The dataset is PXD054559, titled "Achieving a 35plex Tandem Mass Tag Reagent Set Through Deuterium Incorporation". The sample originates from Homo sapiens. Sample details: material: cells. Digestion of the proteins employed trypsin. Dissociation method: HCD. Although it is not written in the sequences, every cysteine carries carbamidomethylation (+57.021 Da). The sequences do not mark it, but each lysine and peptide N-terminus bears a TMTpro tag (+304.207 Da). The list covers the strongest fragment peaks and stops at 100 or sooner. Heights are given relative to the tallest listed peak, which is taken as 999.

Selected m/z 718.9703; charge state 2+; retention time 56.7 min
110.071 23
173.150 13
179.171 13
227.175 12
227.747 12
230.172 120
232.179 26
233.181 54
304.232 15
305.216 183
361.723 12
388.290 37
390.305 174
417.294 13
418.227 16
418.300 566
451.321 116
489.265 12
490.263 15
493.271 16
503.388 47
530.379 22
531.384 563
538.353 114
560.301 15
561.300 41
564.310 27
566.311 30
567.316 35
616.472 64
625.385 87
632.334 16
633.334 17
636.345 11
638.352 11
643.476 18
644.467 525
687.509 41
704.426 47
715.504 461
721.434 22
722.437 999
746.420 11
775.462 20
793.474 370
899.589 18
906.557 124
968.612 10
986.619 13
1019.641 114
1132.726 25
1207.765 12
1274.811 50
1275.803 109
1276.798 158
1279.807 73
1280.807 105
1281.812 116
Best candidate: LLLAPSSK, 99%
PTMs: only the fixed ones; Calculated monoisotopic mass: 1435.9259 Da; Intensity explained: 78%; Bonds covered: 7 of 7; Observed mass: 1435.926 Da; Residues whose order the peaks leave open: none
Explained peaks:
227.18  int. LL
305.22  intact tag
361.72  y(4)^2+
390.31  a(1)
418.30  b(1)
451.32  y(1)
503.39  a(2)
531.38  b(2)
538.35  y(2)
616.47  a(3)
625.39  y(3)
644.47  b(3)
687.51  a(4)
704.43  y(4)-18
715.50  b(4)
722.44  y(4)
775.46  y(5)-18
793.47  y(5)
899.59  b(6)
906.56  y(6)
968.61  b(7)-18
986.62  b(7)
1019.64  y(7)